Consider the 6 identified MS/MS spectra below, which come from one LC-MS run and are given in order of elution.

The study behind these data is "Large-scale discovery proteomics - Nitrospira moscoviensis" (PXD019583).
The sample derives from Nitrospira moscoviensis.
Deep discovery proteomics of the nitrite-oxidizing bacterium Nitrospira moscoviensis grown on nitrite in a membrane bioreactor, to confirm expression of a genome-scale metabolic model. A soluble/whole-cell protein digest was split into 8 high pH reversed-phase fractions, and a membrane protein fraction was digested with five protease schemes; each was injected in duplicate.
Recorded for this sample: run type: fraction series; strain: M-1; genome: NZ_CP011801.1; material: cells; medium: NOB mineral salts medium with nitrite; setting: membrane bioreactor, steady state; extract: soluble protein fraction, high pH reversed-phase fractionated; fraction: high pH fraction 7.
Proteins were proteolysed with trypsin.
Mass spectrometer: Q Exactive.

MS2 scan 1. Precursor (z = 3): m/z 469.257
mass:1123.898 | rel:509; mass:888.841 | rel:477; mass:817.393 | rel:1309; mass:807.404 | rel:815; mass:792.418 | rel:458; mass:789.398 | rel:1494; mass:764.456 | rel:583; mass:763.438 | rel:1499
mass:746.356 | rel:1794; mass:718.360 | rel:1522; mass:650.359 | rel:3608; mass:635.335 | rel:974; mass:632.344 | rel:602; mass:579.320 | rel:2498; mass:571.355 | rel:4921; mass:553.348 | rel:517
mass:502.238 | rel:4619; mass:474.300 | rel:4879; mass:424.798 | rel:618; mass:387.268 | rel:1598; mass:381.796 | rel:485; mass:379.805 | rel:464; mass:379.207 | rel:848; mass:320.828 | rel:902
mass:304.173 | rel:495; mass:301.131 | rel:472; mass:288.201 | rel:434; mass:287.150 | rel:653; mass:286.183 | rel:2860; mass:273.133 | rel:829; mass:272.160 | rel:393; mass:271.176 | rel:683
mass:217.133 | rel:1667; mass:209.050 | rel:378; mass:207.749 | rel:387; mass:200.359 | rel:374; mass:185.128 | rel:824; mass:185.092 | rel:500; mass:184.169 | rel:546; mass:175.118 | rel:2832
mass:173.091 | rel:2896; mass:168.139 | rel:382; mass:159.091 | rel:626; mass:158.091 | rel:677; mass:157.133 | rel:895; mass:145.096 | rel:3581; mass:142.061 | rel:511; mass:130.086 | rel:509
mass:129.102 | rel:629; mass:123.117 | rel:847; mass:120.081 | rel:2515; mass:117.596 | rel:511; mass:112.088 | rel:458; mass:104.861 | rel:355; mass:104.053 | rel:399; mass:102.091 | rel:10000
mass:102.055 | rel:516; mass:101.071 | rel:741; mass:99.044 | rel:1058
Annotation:
571.36: y5
474.30: y4
502.24: b4-18
286.18: y5^2+
175.12: y1
120.08: F immonium
746.36: b6-18
387.27: y3
817.39: b7-18
271.18: y2-17
158.09: y1-17
553.35: y5-18
102.06: a1
112.09: R-17 immonium
288.20: y2
Putative IDs:
1. ESFRPFAPSVLR, 90%
Likely interfering peptide: TAIASIFGR (2+, m/z 468.27): b2 173.09, y3 379.21, y5 579.32, y6 650.36, y7 763.44

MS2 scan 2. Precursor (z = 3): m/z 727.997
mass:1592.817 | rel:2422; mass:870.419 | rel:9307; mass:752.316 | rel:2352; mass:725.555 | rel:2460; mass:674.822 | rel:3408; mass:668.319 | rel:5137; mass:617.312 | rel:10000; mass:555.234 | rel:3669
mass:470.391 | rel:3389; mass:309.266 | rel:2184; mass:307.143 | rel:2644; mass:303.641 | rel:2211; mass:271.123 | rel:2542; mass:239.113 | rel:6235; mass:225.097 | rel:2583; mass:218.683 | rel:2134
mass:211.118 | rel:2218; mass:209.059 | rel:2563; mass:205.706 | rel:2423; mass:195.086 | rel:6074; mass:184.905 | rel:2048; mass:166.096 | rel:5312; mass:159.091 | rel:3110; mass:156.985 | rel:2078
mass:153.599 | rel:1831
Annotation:
668.32: b6
555.23: b5
159.09: W immonium
307.14: y2
225.10: b2
752.32: y5
Putative IDs:
1. SHAMQLLETGQAYWC(+57.02)VC(+57.02)K, 90%
Protein match: Glutamate--tRNA ligase (gltX, A0A0K2GIC9)

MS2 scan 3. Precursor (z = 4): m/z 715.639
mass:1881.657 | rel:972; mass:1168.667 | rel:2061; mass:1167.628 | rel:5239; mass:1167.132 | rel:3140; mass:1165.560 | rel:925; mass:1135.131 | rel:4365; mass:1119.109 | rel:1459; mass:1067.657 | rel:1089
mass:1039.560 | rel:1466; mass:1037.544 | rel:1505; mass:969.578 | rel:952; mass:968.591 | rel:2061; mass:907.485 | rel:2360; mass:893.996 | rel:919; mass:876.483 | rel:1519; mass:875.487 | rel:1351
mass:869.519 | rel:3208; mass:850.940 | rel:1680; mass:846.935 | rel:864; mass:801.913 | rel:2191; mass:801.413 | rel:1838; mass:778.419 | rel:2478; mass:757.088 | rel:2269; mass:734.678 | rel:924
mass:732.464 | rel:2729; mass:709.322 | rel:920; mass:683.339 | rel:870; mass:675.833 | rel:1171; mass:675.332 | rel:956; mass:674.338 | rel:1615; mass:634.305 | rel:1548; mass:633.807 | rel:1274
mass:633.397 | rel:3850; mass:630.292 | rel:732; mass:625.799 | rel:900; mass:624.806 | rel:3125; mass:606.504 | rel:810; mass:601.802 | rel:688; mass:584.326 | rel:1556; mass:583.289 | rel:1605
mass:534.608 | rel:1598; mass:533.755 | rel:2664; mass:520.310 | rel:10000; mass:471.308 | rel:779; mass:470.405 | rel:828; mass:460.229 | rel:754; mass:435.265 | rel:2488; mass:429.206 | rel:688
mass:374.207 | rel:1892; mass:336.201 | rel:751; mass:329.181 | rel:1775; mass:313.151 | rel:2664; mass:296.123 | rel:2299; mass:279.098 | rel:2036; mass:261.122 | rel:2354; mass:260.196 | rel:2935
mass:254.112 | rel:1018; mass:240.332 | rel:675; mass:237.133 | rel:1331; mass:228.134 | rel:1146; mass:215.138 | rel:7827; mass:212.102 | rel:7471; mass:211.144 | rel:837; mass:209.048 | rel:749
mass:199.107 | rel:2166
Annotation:
520.31: y4
215.14: b2
212.10: int PGG
1167.63: y21^2+ iso1
1135.13: y21-64^2+
633.40: y5
869.52: y7
1167.13: y21^2+
260.20: y2
732.46: y6
313.15: int NPT
435.27: y7^2+
778.42: y21^3+
968.59: y8
374.21: int LPY
329.18: b3
1067.66: y9
336.20: int VVH
Putative IDs:
1. TINPTPGGPDREPLM(+15.99)VTVVHVLPYLK, 90%
Protein match: Putative Universal stress protein UspA (NITMOv2_3819, A0A0K2GH77)

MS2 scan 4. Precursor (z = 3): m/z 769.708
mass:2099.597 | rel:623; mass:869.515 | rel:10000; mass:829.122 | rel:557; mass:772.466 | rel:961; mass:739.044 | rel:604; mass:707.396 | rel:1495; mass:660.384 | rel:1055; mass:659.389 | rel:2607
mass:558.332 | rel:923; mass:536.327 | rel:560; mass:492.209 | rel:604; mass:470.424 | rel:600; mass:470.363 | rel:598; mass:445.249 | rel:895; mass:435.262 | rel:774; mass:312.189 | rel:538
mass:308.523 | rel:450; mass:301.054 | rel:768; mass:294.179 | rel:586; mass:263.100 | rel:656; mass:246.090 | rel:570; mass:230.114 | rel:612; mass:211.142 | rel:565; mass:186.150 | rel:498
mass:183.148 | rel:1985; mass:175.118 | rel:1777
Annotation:
869.52: y8
183.15: int LP-28
175.12: y1
772.47: y7
558.33: y5
445.25: y4
435.26: y8^2+
263.10: int FD
230.11: int TQ
492.21: int TQFD
294.18: int PIT-18
246.09: b2
211.14: int LP
312.19: int PIT
Putative IDs:
1. MNWNNTQFDSSLPITIQAAR, 90%
Protein match: Protein argonaute (NITMOv2_3729, A0A0K2GGQ5)

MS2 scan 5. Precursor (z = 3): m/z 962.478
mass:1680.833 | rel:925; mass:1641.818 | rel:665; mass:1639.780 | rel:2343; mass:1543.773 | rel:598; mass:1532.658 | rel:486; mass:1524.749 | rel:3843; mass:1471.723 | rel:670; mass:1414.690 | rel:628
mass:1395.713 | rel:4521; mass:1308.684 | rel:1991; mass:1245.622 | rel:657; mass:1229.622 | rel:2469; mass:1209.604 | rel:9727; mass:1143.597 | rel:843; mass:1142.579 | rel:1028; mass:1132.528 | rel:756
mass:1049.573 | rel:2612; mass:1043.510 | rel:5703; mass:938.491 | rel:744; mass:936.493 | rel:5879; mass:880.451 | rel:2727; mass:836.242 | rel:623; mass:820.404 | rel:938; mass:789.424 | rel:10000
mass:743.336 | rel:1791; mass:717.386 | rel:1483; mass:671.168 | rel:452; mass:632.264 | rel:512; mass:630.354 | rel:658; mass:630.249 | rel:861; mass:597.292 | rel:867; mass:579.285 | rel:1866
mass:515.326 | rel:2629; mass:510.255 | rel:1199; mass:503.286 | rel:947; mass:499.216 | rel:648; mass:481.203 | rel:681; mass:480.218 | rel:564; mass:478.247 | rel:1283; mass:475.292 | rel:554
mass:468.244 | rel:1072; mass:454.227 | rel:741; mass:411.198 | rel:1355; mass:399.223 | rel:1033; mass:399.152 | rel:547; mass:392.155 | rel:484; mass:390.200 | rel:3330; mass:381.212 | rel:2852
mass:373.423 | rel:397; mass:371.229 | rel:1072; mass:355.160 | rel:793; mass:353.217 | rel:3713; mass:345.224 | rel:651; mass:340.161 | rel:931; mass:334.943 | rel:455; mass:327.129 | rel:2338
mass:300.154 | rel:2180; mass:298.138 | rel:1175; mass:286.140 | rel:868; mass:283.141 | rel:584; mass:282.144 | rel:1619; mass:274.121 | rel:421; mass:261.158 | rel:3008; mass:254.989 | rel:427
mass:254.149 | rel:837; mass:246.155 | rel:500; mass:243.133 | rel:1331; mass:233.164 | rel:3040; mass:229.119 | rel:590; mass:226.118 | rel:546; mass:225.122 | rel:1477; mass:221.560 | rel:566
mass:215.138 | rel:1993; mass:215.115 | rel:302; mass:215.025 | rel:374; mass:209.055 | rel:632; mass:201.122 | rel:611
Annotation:
1043.51: y9
1524.75: y16-18
390.20: b3
233.16: a2
261.16: b2
880.45: y8
515.33: y5
1229.62: y11
1639.78: y17
327.13: int PGGD
717.39: y7
411.20: int PAGGGA
1142.58: y10
503.29: b4
820.40: y17^2+
340.16: int PAGGG
286.14: int DAV
1132.53: b11
1471.72: y15
630.35: y6
1245.62: b12
345.22: y3
499.22: int PGGDTA
1414.69: y14
283.14: int PAGG
475.29: a4
226.12: int PAG
246.16: y2
Putative IDs:
1. FIEIPGGDTAMLPAGGGASVYYSDAVVAR as its M+1 isotope, 90%
Likely interfering peptide: EIGVESVC(+57.02)LFPLTTAMR (2+, m/z 961.98): b2 243.13, b3 300.15, b4 399.22, y7 789.42, y8 936.49, y9 1049.57, y10 1209.60, y12 1395.71, y15 1680.83

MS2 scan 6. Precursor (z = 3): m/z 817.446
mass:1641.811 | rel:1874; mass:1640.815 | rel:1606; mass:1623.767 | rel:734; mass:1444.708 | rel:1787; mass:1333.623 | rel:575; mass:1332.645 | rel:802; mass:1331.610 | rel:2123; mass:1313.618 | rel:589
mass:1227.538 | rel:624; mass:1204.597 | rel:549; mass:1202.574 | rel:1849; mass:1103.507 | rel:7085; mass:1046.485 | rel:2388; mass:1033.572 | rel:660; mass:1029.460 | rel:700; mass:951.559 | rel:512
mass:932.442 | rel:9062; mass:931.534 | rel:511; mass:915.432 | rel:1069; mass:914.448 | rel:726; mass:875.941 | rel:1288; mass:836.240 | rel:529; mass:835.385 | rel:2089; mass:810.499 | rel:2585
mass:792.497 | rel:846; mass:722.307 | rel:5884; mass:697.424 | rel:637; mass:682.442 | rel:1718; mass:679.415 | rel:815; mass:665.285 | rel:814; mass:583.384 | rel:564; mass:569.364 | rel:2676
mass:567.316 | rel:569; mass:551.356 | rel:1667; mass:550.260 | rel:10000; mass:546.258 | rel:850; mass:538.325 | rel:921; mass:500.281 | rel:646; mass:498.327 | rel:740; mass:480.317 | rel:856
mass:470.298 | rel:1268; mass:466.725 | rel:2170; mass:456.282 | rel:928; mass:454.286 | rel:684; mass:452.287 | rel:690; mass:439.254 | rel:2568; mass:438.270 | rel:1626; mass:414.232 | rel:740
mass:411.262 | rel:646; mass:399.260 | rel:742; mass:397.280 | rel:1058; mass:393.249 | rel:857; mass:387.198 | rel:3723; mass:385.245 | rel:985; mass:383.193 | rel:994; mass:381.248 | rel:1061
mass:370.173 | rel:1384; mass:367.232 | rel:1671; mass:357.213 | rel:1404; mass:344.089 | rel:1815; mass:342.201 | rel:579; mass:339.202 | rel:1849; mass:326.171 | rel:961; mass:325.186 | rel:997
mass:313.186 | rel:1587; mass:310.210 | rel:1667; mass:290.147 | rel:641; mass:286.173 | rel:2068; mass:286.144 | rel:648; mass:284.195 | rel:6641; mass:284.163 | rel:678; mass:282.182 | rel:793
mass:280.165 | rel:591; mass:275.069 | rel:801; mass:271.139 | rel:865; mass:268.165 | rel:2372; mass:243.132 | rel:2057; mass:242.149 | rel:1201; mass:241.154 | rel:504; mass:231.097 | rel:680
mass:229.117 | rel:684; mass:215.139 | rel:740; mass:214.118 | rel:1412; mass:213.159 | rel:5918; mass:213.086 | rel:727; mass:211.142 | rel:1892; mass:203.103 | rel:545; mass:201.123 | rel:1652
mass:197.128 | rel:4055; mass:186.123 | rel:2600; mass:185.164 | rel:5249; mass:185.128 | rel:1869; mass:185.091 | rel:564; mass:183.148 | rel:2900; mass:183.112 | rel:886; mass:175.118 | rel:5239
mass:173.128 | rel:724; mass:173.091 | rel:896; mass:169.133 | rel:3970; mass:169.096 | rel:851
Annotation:
550.26: y4
932.44: y8
1103.51: y10
284.20: b3
213.16: b2
722.31: y6
185.16: a2
175.12: y1
197.13: int PV
169.13: int PV-28
387.20: y3
183.15: int PL-28
569.36: b6
810.50: b8
439.25: int PVIE
1046.49: y9
268.17: int PLG
466.73: y8^2+
1331.61: y12
835.39: y7
286.17: int ALT
243.13: int IE
211.14: int PL
1641.81: y15 iso1
185.13: int LA
339.20: int LQP
1202.57: y11
1444.71: y13
682.44: b7
310.21: int PVI
551.36: b6-18
201.12: int EV-28
438.27: int LQPV
1640.82: y15
313.19: int ALQ
357.21: int ALTA
370.17: y3-17
875.94: y16-18^2+
242.15: int LQ
397.28: b4
325.19: int QPV
383.19: int PLGD
538.33: int PVIEV
173.09: int TA
271.14: int VGN
480.32: b5-18
792.50: b8-18
665.29: y5
399.26: int LALT
414.23: int TALQ
215.14: int LT
498.33: b5
213.09: int PD
1029.46: y9-17
229.12: int EV
290.15: y2
1313.62: y12-18
342.20: int VIE
185.09: int PD-28
Putative IDs:
1. VLALTALQPVIEVGNPLGDYPDR, 99%